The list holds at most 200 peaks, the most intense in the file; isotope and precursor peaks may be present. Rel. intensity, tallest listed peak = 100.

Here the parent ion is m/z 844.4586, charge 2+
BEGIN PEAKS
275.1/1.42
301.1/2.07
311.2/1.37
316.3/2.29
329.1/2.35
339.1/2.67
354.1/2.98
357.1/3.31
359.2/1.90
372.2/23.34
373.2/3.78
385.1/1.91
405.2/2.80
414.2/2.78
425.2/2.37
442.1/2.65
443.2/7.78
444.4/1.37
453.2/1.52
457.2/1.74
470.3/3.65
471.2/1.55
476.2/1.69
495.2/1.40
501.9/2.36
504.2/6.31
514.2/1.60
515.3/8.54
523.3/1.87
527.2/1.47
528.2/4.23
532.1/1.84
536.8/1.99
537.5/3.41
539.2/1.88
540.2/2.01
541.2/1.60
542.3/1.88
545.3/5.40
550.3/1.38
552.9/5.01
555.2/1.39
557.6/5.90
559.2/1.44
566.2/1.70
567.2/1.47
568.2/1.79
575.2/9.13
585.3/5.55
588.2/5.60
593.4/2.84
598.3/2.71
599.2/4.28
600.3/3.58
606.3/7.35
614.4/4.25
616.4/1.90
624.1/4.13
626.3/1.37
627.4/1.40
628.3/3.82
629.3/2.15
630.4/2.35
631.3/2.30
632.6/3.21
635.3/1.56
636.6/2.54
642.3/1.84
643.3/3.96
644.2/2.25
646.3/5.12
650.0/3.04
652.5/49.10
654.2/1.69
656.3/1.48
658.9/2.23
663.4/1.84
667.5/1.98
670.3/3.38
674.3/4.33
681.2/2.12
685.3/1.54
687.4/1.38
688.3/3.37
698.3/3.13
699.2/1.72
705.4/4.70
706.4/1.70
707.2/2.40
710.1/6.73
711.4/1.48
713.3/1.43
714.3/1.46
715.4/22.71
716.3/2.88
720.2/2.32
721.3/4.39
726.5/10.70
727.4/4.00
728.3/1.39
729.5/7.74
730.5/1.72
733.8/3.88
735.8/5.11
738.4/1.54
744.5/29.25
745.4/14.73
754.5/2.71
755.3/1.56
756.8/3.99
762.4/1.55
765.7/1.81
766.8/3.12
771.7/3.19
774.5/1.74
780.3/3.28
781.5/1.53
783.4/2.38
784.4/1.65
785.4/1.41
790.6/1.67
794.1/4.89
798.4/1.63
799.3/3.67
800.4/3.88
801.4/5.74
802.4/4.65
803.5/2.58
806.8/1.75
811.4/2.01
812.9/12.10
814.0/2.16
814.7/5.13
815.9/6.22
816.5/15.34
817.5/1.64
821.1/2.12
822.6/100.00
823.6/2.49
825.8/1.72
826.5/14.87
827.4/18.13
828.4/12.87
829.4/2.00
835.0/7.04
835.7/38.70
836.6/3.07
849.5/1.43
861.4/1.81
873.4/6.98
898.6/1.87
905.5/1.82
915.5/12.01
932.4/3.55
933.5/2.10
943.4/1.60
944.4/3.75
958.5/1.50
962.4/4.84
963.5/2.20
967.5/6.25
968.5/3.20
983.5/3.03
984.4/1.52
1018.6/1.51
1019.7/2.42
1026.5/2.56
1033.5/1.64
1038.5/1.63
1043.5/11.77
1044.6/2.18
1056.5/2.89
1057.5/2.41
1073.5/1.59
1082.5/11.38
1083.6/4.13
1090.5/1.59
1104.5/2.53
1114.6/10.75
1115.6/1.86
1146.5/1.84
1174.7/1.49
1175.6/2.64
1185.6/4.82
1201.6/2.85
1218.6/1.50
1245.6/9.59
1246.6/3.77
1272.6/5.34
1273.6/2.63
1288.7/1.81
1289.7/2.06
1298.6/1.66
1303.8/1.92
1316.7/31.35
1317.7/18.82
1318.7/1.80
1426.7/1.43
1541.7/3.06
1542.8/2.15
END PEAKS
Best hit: TPADERISLVYAPGAK, 0.99
Mods: none | Calculated mass: 1686.8941 Da | Error: +5.1 ppm | Explained intensity: 25% | Backbone bonds with an ion: 8 of 15 | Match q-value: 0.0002 | Order not fixed by the main ion series: T1-D4, E5-R6, S8-L9, P13-A15
Fragment ions:
y12 2+	652.5
prec-H2O 2+	835.7
b12	1316.7
y4	372.2
b12 M+1	1317.7
b10	1082.5
b11	1245.6
y5	443.2
y6	606.3
y7	705.4
b10 M+1	1083.6
y4 M+1	373.2
b11 M+1	1246.6
b6	670.3
y7-NH3	688.3
a4	357.1
b15	1541.7
b9	983.5
y4-H2O	354.1
b7	783.4
y5-H2O	425.2
b15 M+1	1542.8
y7 M+1	706.4
b9 M+1	984.4
y5 M+1	444.4

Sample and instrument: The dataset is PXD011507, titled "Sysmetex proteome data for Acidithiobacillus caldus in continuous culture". The specimen is from Acidithiobacillus caldus. The proteins were cleaved with trypsin. Spectra from LTQ Orbitrap Elite, fragmentation method CID. Fragments were measured at unit resolution, so match them within 0.5 m/z.